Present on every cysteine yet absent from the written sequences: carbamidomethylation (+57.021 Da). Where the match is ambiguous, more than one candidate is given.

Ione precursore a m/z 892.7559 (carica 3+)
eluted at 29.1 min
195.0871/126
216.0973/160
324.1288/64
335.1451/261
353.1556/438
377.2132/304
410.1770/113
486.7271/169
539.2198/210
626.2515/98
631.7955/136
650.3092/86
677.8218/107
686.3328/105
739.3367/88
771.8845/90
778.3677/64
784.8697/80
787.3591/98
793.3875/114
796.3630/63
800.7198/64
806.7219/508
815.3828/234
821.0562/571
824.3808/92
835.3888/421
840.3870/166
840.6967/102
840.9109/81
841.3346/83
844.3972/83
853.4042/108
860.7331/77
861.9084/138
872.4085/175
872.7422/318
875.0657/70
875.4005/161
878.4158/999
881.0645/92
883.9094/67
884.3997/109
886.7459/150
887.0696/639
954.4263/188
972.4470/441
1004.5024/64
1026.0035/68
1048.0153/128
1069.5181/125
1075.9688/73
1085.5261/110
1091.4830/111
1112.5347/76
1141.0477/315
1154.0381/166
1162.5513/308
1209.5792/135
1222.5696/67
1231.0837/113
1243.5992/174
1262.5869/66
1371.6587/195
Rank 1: SQHGESGSAIHGR[Deamidated]QGTIHGQTGDTTR, 0.90
Formula: C106H170N40O42; Precursor error: +2.3 ppm; Bonds covered: 16 of 25; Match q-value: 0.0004; Protein match: Filaggrin-2 (FLG2, Q5D862); Residues: 2131-2156; Organism: Homo sapiens; Precursor neutral mass: 2675.246 Da; Order taken from the database: S1-Q2, G7-A9, G12-R13, G15-T16, T21-D23, T24-R26
Fragment ions:
* 377.21 = y3
* 650.31 = y6
* 778.37 = y7
* 835.39 = y8
* 972.45 = y9
* 486.73 = y9²⁺
* 1085.53 = y10
* 1243.60 = y12
* 1371.66 = y13
* 686.33 = y13²⁺
* 793.39 = y15²⁺
* 861.91 = y16²⁺
* 1026.00 = y20²⁺
* 1069.52 = y21²⁺
* 1162.55 = y23²⁺
* 1231.08 = y24²⁺
* 821.06 = y24³⁺
* 216.10 = b2
* 353.16 = b3
* 410.18 = b4
* 539.22 = b5
* 626.25 = b6
* 841.33 = b9
* 954.43 = b10
* 1091.48 = b11
* 796.36 = b16²⁺
* 677.82 = y13-NH3²⁺
* 784.87 = y15-NH3²⁺
* 853.40 = y16-NH3²⁺
* 1154.04 = y23-NH3²⁺
* 1222.57 = y24-NH3²⁺
* 335.15 = b3-H2O
* 787.36 = b16-H2O²⁺
* 844.40 = b17-NH3²⁺
* 886.75 = prec-H2O³⁺
* 887.07 = prec-NH3³⁺
* 195.09 = internal HG
* 324.13 = internal HGE

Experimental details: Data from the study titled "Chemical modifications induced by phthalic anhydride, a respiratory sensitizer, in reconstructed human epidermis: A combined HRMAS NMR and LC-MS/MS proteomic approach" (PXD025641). The biological material was derived from Homo sapiens. Sample details: material: reconstructed human epidermis. Enzyme used for proteolysis: trypsin. The experiment used Q Exactive HF as its mass spectrometer.